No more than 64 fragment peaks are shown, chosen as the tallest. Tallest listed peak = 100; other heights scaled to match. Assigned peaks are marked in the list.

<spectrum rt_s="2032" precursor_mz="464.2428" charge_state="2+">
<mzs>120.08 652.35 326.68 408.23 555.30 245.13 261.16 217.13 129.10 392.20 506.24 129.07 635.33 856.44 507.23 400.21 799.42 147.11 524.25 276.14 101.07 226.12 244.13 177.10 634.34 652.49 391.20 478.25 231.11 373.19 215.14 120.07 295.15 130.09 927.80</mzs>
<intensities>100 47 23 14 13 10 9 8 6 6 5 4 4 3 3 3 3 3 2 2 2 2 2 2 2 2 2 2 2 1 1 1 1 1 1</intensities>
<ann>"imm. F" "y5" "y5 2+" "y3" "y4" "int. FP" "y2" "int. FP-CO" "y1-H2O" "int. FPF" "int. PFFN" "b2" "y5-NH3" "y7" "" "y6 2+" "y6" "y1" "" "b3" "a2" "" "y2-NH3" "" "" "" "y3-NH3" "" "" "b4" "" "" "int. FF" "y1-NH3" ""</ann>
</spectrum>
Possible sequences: {"AGFPFFNK": 0.99}
Mods: none | Calculated mass: 926.4650 Da | Error: +6.5 ppm | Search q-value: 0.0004 | Peptide ends: one end was not made by the enzyme

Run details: Organism: Desulfofundulus sp. TPOSR. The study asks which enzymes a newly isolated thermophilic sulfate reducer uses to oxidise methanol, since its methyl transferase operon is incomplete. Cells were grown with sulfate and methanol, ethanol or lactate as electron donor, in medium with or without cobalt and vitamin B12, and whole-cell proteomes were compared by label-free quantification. Sample conditions: strain: TPOSR (DSM 110707); genome: GCF_011393055.1; material: cells; treatment: methanol (20 mM) as electron donor; time: mid-exponential phase. Digestion was done with trypsin. Fragmentation by HCD; spectra measured on Orbitrap Exploris 480.